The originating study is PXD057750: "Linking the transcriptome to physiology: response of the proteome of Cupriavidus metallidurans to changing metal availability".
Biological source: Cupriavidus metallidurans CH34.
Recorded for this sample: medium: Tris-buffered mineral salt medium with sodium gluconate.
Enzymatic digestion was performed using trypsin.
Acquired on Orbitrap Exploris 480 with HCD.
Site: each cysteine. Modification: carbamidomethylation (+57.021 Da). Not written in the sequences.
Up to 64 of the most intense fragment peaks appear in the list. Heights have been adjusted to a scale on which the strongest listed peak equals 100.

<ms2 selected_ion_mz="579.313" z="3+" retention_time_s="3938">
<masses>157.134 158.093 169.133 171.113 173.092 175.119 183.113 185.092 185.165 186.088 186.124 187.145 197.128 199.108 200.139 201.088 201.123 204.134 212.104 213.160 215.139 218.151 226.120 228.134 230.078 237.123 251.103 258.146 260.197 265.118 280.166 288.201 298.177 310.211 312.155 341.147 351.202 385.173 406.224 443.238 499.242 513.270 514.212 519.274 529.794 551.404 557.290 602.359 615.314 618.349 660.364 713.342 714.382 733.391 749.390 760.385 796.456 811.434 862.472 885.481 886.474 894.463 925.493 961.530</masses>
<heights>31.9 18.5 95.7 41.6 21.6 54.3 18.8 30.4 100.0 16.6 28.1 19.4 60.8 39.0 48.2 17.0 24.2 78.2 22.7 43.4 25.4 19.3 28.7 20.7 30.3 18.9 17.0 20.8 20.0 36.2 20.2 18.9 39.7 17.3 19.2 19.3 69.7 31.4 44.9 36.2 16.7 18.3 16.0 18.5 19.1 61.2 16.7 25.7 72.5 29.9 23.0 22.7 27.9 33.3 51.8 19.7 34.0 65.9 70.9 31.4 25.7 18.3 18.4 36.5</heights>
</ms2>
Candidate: VLAKPSEAEPVTYFGK
How sure: 0.90
Also possible: -
Modifications: none
Calculated mass: 1734.9192 Da
Matched intensity: 32%
Cleavages seen: 7 of 15
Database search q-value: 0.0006
Source protein: Ubiquinol oxidase subunit 2 (cyoA, Q1LPU2)
Position in protein: 250-265
Neutral mass: 1734.917 Da
Order not fixed by the main ion series: V1-L2, A3-A8, T12-Y13, G15-K16
Peak identities: y2 204.13, y3 351.20, y5 615.31, y6 714.38, y7 811.43, y7++ 406.22, b2 213.16, b8 796.46, b9 925.49, y2-H2O 186.12, a2 185.17, internal PVT-H2O 280.17, internal PVT 298.18, internal PSEA 385.17, internal PSEAE 514.21